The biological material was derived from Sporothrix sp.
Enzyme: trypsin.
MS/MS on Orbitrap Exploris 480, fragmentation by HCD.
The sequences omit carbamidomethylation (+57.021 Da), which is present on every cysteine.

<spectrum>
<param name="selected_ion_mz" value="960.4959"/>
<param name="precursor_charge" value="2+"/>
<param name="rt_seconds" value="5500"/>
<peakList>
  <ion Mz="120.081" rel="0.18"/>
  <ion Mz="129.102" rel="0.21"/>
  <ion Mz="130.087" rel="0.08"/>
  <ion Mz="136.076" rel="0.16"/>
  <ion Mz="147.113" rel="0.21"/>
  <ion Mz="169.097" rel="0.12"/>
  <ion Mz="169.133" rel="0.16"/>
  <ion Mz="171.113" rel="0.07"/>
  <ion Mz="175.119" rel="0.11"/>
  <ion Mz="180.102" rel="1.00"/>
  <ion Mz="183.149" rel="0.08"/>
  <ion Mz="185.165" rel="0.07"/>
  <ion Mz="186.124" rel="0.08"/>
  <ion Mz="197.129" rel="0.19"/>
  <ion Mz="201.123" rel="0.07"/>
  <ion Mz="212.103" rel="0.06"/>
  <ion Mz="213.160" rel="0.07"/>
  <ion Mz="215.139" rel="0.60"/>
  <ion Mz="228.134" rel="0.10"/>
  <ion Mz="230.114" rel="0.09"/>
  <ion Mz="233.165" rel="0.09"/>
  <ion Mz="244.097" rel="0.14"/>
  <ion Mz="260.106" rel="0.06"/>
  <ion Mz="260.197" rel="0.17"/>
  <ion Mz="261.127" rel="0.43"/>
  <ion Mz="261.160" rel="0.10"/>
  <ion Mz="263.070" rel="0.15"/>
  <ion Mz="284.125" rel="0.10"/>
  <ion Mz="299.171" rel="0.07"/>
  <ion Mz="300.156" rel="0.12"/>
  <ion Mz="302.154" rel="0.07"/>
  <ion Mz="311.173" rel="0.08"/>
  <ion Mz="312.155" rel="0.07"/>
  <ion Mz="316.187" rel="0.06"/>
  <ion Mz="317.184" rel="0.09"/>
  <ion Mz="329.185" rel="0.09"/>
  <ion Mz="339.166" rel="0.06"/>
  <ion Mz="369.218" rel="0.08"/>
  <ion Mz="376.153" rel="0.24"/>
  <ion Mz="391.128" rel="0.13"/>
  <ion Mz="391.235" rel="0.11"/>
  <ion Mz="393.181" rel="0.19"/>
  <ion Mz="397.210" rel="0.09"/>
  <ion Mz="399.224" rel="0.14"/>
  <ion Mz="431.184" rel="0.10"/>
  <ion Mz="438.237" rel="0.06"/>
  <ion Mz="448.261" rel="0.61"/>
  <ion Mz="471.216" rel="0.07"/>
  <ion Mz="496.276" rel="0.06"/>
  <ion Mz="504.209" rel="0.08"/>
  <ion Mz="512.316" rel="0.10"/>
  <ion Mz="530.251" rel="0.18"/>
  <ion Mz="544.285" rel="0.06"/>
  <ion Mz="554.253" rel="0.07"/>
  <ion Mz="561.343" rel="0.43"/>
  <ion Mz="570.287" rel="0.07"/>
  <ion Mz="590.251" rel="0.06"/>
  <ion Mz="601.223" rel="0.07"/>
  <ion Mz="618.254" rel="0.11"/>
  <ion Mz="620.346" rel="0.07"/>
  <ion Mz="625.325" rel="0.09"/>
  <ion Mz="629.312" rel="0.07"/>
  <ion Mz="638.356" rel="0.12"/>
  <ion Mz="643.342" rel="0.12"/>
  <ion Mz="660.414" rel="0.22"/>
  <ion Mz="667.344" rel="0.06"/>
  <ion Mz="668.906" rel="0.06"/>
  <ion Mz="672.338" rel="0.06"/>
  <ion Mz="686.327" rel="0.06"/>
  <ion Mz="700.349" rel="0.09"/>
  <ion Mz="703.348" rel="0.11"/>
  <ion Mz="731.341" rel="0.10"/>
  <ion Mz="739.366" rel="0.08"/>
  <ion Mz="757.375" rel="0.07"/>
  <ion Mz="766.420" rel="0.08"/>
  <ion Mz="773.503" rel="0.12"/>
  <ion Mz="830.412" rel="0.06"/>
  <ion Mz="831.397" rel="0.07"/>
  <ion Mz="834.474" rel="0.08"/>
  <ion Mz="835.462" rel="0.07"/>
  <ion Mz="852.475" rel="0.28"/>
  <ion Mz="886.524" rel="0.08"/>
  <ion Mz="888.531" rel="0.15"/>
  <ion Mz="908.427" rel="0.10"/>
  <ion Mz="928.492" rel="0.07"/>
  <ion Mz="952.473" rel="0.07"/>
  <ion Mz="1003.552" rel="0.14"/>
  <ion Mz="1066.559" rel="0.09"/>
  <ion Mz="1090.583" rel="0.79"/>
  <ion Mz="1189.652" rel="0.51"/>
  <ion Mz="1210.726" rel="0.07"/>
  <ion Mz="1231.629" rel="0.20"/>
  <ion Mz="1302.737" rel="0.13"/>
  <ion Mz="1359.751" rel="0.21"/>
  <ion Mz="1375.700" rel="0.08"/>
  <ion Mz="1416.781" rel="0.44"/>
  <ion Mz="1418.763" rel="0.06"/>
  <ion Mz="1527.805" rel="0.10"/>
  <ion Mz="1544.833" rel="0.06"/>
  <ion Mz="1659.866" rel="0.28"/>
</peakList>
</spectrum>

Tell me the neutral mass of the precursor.
M = (m/z − 1.00728) × 2 = 1918.977 Da.

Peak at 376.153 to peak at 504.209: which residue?
The residue mass of glutamine (Q) is 128.059, which matches the gap of 128.056.

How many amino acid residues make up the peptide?
18 residues in total.

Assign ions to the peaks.
mz,ion
147.113,y1
260.197,y2
391.235,y3
448.261,y4
561.343,y5
660.414,y6
773.503,y7
888.531,y8
1003.552,y9
1090.583,y10
1189.652,y11
1302.737,y12
1359.751,y13
1416.781,y14
1544.833,y15
1659.866,y16
261.127,b2
376.153,b3
504.209,b4
618.254,b6
731.341,b7
830.412,b8
129.102,y1-H2O
130.087,y1-NH3
1527.805,y15-NH3
197.129,b2-CH4SO
312.155,b3-CH4SO
601.223,b6-NH3
667.344,b7-CH4SO
703.348,a7
928.492,precursor-CH4SO++
171.113,internal-GL
185.165,internal-LV-CO
213.160,internal-LV
228.134,internal-GGL
263.070,internal-M(+15.99)D
302.154,internal-IGM
391.128,internal-M(+15.99)DQ

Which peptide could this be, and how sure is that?
IM(+15.99)DQGGLVSDDIVIGMIK
Confidence in the match: 0.99

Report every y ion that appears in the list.
y1, y2, y3, y4, y5, y6, y7, y8, y9, y10, y11, y12, y13, y14, y15 and y16.

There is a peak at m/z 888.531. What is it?
m/z: 888.531 | Ion: y8 | Description: the last 8 residues (DIVIGMIK), charge 1+

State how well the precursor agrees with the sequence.
Calculation gives m/z 960.4945, hence an error of +1.5 ppm.